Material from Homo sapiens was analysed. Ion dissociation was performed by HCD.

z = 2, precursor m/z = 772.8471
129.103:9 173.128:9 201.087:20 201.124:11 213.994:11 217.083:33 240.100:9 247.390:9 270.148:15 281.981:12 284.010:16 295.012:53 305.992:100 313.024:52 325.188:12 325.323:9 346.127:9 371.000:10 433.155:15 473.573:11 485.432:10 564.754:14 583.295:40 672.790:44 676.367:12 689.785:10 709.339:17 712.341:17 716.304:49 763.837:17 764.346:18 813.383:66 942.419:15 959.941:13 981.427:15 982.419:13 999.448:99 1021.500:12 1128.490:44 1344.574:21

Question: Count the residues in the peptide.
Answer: Peptide length = 14 residues.

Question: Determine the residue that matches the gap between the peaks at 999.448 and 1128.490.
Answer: They sit 129.042 apart, and that matches glutamate (E) (residue mass 129.043).

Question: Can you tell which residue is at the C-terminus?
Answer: K, that is, lysine.

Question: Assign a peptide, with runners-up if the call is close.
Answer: ISSEEGETEANNHK - high, 99%

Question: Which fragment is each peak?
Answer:
y1-H2O	129.10
a2	173.13
int. EA	201.09
b2	201.12
int. SE	217.08
b3-H2O	270.15
int. SEE	346.13
int. SSEE	433.16
y10++	564.75
y5	583.30
y12++	672.79
y6	712.34
y13++	716.30
parent-H2O++	763.84
parent-NH3++	764.35
y7	813.38
y8	942.42
y9-H2O	981.43
y9-NH3	982.42
y9	999.45
y10	1128.49
y12	1344.57

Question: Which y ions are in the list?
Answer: y5, y6, y7, y8, y9, y10, y12 and y13.

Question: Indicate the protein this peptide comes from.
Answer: SUMO-activating enzyme subunit 2 (UBA2, Q9UBT2), residues 491 to 504.